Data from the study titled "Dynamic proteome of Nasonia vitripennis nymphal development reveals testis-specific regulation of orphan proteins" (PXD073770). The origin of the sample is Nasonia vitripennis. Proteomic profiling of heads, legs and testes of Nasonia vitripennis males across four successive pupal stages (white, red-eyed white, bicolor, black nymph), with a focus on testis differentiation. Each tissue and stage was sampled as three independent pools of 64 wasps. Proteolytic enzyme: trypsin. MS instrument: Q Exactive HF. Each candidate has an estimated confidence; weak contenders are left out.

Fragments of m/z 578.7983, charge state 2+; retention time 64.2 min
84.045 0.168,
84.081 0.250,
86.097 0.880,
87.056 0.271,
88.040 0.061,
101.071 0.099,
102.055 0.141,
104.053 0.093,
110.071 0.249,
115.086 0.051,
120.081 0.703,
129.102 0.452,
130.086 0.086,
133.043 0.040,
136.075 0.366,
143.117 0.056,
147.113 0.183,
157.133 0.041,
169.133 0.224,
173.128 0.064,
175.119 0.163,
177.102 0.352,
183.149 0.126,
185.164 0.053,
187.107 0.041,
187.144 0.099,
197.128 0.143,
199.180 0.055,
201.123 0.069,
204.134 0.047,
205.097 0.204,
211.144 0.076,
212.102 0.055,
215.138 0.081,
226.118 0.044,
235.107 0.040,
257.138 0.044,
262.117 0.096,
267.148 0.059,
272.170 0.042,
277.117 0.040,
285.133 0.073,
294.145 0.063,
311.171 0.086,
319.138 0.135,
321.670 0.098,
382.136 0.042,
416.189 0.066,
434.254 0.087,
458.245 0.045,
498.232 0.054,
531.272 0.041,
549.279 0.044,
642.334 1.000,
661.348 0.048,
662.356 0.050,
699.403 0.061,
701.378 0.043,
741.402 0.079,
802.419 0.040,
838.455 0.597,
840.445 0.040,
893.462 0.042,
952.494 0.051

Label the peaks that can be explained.
  175.119 y1
  458.245 y3
  642.334 y5
  321.670 y5^2
  741.402 y6
  838.455 y7
  952.494 y8
  205.097 b2
  319.138 b3
  416.189 b4
  498.232 b5-NH3
  177.102 a2
  311.171 internal NPV
  87.056 immonium N
  120.081 immonium F

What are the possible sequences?
GFNPVPSPWR (confidence 99%)

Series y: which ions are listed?
y1, y3, y5, y6, y7 and y8.

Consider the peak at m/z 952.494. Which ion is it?
The ion at m/z 952.494 is y8, corresponding to the last 8 residues (NPVPSPWR), charge 1+.

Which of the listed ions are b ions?
b2, b3 and b4.

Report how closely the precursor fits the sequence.
Theory gives m/z 578.7985; the error is then -0.4 ppm.